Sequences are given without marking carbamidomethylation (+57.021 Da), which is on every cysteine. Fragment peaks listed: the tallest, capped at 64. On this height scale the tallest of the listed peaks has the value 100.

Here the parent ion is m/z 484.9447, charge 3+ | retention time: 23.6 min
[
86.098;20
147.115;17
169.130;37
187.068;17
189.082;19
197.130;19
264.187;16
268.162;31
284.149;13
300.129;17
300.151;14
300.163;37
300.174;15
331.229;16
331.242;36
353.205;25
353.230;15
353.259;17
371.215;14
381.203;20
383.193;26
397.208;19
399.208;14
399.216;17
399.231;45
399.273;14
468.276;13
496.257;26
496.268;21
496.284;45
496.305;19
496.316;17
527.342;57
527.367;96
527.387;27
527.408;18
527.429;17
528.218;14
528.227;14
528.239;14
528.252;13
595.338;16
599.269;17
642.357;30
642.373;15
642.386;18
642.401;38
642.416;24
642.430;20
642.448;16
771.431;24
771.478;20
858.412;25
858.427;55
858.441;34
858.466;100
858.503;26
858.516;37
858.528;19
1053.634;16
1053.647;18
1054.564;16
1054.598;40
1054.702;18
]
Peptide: EGLVPVSEDPVAIK
Match confidence: 99%
Modifications: none
Calculated mass: 1451.7872 Da
Mass error: +17.3 ppm
Intensity explained: 32%
Bonds covered: 10 of 13
Residues whose order the peaks leave open: E1-G2, P10-V11, A12-I13
Ions assigned:
[
86.098;20 imm L/I
147.115;17 y1
169.130;37 n/a
187.068;17 b2
189.082;19 n/a
197.130;19 n/a
264.187;16 y5^2+
268.162;31 n/a
284.149;13 n/a
300.129;17 n/a
300.151;14 b3
300.163;37 n/a
300.174;15 n/a
331.229;16 y3
331.242;36 n/a
353.205;25 n/a
353.230;15 n/a
353.259;17 n/a
371.215;14 n/a
381.203;20 b4-H2O
383.193;26 internal DPVA
397.208;19 n/a
399.208;14 n/a
399.216;17 n/a
399.231;45 b4
399.273;14 n/a
468.276;13 n/a
496.257;26 n/a
496.268;21 n/a
496.284;45 b5
496.305;19 n/a
496.316;17 n/a
527.342;57 n/a
527.367;96 y5
527.387;27 n/a
527.408;18 n/a
527.429;17 n/a
528.218;14 n/a
528.227;14 n/a
528.239;14 internal PVSED
528.252;13 n/a
595.338;16 b6
599.269;17 n/a
642.357;30 n/a
642.373;15 n/a
642.386;18 y6
642.401;38 n/a
642.416;24 n/a
642.430;20 n/a
642.448;16 n/a
771.431;24 y7
771.478;20 n/a
858.412;25 n/a
858.427;55 n/a
858.441;34 n/a
858.466;100 y8
858.503;26 n/a
858.516;37 n/a
858.528;19 n/a
1053.634;16 n/a
1053.647;18 n/a
1054.564;16 y10
1054.598;40 n/a
1054.702;18 n/a
]

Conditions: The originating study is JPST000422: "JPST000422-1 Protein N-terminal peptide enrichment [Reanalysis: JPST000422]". Recorded for this sample: run type: fraction series; organism: Homo sapiens; strain: HEK293T; material: cells; extract: TrypN digest, SCX salt gradient fractionation; fraction: SCX fraction 16. Proteolysis: trypsin. The instrument was Orbitrap Fusion Lumos.